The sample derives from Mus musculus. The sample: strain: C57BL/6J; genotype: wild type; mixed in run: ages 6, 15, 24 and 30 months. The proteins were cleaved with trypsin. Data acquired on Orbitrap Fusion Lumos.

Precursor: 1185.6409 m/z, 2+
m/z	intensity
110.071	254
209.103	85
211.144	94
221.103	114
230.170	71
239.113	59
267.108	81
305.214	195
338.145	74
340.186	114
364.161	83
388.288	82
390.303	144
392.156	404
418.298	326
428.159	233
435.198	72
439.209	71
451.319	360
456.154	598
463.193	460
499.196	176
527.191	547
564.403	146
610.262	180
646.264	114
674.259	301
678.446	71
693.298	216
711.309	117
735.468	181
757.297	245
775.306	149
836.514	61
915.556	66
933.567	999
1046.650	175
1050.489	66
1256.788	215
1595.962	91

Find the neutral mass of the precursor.
2369.267 Da; that is (m/z − 1.00728) times 2.

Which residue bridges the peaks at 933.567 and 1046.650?
Taking the difference yields 113.083, in agreement with leucine or isoleucine (L/I), residue mass 113.084.

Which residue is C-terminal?
It is lysine (K).

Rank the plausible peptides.
1. (ac)-M(ox)EHAFTPLEPLLPTGNLK(tmtpro) (0.99)

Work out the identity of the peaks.
ion	m/z
y6+	933.57
b3+	456.15
b4+	527.19
b4-CH4SO+	463.19
b3-CH4SO+	392.16
y1+	451.32
b5+	674.26
imm. H	110.07
b6-H2O+	757.30
a3+	428.16
y9+	1256.79
whole tag	305.21
y4+	735.47
b5-CH4SO+	610.26
a4+	499.20
y7+	1046.65
b6+	775.31
y2+	564.40
b6-CH4SO+	711.31
a5+	646.26
internal PLE	340.19
internal PL	211.14
y12+	1595.96
internal HA	209.10
internal EH	267.11
internal EHA	338.15
y3+	678.45
y6-H2O+	915.56
b9-CH4SO+	1050.49
y5+	836.51
internal EH-CO	239.11

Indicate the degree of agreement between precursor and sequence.
The mass error is +2.0 ppm, as the calculated m/z is 1185.6386.

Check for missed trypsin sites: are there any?
Count: 0.

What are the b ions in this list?
b3, b4, b5 and b6.